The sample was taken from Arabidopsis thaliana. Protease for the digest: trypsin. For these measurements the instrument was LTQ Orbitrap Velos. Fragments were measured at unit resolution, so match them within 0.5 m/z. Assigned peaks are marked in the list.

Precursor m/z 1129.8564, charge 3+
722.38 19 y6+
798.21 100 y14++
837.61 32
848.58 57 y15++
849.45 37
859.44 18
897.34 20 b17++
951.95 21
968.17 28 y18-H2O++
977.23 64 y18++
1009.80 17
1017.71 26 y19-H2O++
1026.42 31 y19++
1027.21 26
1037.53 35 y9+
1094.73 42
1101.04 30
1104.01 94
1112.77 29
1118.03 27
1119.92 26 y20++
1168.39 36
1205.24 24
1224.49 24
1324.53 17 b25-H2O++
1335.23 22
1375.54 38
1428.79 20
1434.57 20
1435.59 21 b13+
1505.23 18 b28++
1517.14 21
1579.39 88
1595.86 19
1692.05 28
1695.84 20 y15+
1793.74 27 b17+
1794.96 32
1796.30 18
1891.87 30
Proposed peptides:
#1 ADDSGFQSN[Deamidated]NLWVGSLTPETTESDLTELFGR (25%)
#2 ADDSGFQSNN[Deamidated]LWVGSLTPETTESDLTELFGR (25%)
#3 ADDSGFQ[Deamidated]SNNLWVGSLTPETTESDLTELFGR (20%)
Precursor neutral mass: 3386.547 Da